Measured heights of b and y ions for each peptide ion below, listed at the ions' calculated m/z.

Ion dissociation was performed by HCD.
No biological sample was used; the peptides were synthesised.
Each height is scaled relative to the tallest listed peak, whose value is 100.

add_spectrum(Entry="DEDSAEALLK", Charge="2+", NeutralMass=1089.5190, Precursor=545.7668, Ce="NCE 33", mz=[147.113, 245.077, 260.197, 360.104, 373.281, 444.318, 447.136, 573.361, 644.398, 731.430, 846.457], int=[52, 75, 31, 20, 14, 28, 4, 26, 31, 51, 100], label=["y1", "b2", "y2", "b3", "y3", "y4", "b4", "y5", "y6", "y7", "y8"])

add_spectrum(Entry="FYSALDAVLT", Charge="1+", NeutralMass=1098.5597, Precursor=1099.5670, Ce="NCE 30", mz=[311.139, 398.171, 469.208, 582.292, 697.319, 768.356, 867.425], int=[88, 65, 51, 35, 57, 100, 33], label=["b2", "b3", "b4", "b5", "b6", "b7", "b8"])

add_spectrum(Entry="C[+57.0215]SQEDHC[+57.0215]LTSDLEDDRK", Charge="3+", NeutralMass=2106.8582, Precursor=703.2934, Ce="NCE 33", mz=[147.113, 248.070, 267.138, 303.214, 331.659, 376.129, 379.132, 388.201, 418.241, 445.714, 459.147, 489.230, 505.171, 515.690, 533.268, 539.754, 566.213, 620.198, 662.310, 667.243, 676.312, 744.841, 757.257, 775.394, 802.354, 866.876, 890.421, 917.288, 930.905, 974.421, 977.453, 1030.372, 1078.501, 1131.419, 1191.585, 1333.478, 1351.616], int=[9, 37, 3, 55, 4, 14, 7, 21, 77, 7, 43, 16, 4, 7, 49, 9, 9, 9, 100, 22, 7, 37, 23, 82, 15, 19, 57, 22, 12, 38, 92, 17, 66, 3, 23, 10, 11], label=["y1", "b2", "y4++", "y2", "y5++", "b3", "b6++", "y6++", "y3", "y7++", "b7++", "y8++", "b4", "b8++", "y4", "y9++", "b9++", "b5", "y5", "b11++", "y11++", "y12++", "b6", "y6", "y13++", "y14++", "y7", "b7", "y15++", "y16++", "y8", "b8", "y9", "b9", "y10", "b11", "y11"])

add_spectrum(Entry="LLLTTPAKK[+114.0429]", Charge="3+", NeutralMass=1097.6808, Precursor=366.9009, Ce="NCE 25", mz=[227.175, 261.156, 279.174, 329.698, 340.259, 389.251, 441.307, 460.288, 557.341, 658.388, 759.436, 872.520], int=[54, 5, 25, 15, 3, 13, 2, 9, 100, 46, 33, 2], label=["b2", "y1", "y4++", "y5++", "b3", "y2", "b4", "y3", "y4", "y5", "y6", "y7"])

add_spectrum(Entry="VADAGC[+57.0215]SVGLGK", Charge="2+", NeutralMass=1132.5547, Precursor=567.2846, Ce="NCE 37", mz=[147.113, 171.113, 204.134, 286.140, 317.218, 374.240, 473.308, 560.340, 720.371, 760.329, 777.392, 848.429, 963.456, 1034.494], int=[10, 73, 64, 71, 22, 100, 31, 44, 23, 2, 66, 38, 55, 28], label=["y1", "b2", "y2", "b3", "y3", "y4", "y5", "y6", "y7", "b8", "y8", "y9", "y10", "y11"])

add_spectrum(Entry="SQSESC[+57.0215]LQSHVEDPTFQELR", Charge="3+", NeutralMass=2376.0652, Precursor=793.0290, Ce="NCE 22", mz=[216.098, 303.130, 432.173, 445.740, 685.839, 686.794, 729.355, 744.307, 849.926, 890.473, 929.941, 973.457, 1005.500, 1037.979, 1081.495, 1134.543], int=[38, 5, 3, 4, 2, 2, 5, 6, 5, 9, 6, 23, 4, 15, 100, 3], label=["b2", "b3", "b4", "y7++", "y11++", "b12++", "y12++", "b13++", "y14++", "y7", "y15++", "y16++", "y8", "y17++", "y18++", "y9"])

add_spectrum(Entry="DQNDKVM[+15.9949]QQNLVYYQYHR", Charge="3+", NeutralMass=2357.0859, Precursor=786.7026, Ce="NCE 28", mz=[175.119, 244.093, 302.154, 312.178, 358.136, 383.685, 424.184, 465.217, 473.163, 475.241, 488.214, 514.751, 552.243, 571.293, 601.258, 603.300, 609.264, 628.315, 665.806, 692.344, 700.326, 715.341, 756.373, 766.363, 829.891, 847.361, 879.425, 929.426, 943.473, 975.420, 1000.986, 1028.495, 1058.007, 1103.479, 1141.579, 1217.521, 1255.622, 1330.606], int=[12, 27, 1, 8, 3, 6, 2, 15, 6, 13, 5, 7, 12, 5, 10, 18, 36, 8, 51, 2, 12, 5, 3, 41, 2, 10, 3, 100, 3, 9, 3, 47, 7, 3, 11, 3, 10, 2], label=["y1", "b2", "y4++", "y2", "b3", "y5++", "b7++", "y6++", "b4", "y3", "b8++", "y7++", "b9++", "y8++", "b5", "y4", "b10++", "y9++", "b11++", "y10++", "b6", "b12++", "y11++", "y5", "y12++", "b7", "y13++", "y6", "y14++", "b8", "y15++", "y7", "y16++", "b9", "y8", "b10", "y9", "b11"])

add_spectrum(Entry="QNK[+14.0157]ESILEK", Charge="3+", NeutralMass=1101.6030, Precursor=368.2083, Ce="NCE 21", mz=[147.113, 195.123, 251.665, 257.635, 276.155, 301.151, 359.703, 389.239, 430.758, 478.756, 487.779, 502.324, 589.356, 601.294, 714.378], int=[34, 16, 5, 3, 24, 4, 2, 100, 9, 11, 35, 19, 14, 15, 8], label=["y1", "y3++", "y4++", "b4++", "y2", "b5++", "y6++", "y3", "y7++", "b8++", "y8++", "y4", "y5", "b5", "b6"])

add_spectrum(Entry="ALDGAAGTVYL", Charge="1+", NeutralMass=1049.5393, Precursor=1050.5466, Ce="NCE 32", mz=[185.128, 295.165, 300.155, 357.177, 428.214, 499.251, 552.303, 556.273, 623.340, 657.320, 756.389], int=[20, 62, 34, 45, 100, 64, 4, 27, 7, 34, 9], label=["b2", "y2", "b3", "b4", "b5", "b6", "y5", "b7", "y6", "b8", "b9"])

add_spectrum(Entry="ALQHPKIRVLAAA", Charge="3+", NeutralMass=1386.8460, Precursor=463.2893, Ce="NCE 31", mz=[161.092, 185.128, 232.129, 313.187, 345.213, 450.246, 469.811, 472.793, 522.327, 538.340, 578.869, 600.383, 602.370, 614.388, 649.906, 658.912, 675.394, 841.562, 938.615, 1043.647], int=[20, 15, 1, 6, 1, 16, 11, 8, 18, 14, 39, 23, 19, 100, 56, 18, 2, 3, 38, 1], label=["y2", "b2", "y3", "b3", "y4", "b4", "y9++", "b8++", "b9++", "y10++", "b10++", "y6", "y11++", "b11++", "b12++", "y12++", "b6", "y8", "y9", "b9"])

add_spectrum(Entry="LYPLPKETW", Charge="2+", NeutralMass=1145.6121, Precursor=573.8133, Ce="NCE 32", mz=[205.097, 277.155, 306.145, 330.671, 374.207, 435.740, 517.271, 563.282, 660.335, 773.419, 870.472, 942.529], int=[11, 7, 2, 2, 2, 15, 2, 3, 100, 8, 29, 1], label=["y1", "b2", "y2", "y5++", "b3", "y7++", "y8++", "y4", "y5", "y6", "y7", "b8"])

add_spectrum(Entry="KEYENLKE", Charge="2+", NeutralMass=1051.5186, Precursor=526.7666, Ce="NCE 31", mz=[148.060, 258.145, 276.155, 389.239, 421.208, 503.282, 550.251, 632.325, 664.294, 777.378, 795.388, 905.473, 924.431], int=[31, 12, 62, 9, 9, 12, 12, 12, 19, 100, 66, 12, 69], label=["y1", "b2", "y2", "y3", "b3", "y4", "b4", "y5", "b5", "b6", "y6", "b7", "y7"])

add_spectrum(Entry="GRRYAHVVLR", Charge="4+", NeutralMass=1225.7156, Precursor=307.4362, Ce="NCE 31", mz=[175.119, 185.619, 214.130, 247.802, 267.151, 288.203, 302.669, 371.199, 387.271, 420.733, 486.340, 604.331, 741.390], int=[93, 11, 3, 16, 10, 94, 20, 100, 100, 11, 23, 16, 3], label=["y1", "b3++", "b2", "b6+++", "b4++", "y2", "b5++", "b6++", "y3", "b7++", "y4", "b5", "b6"])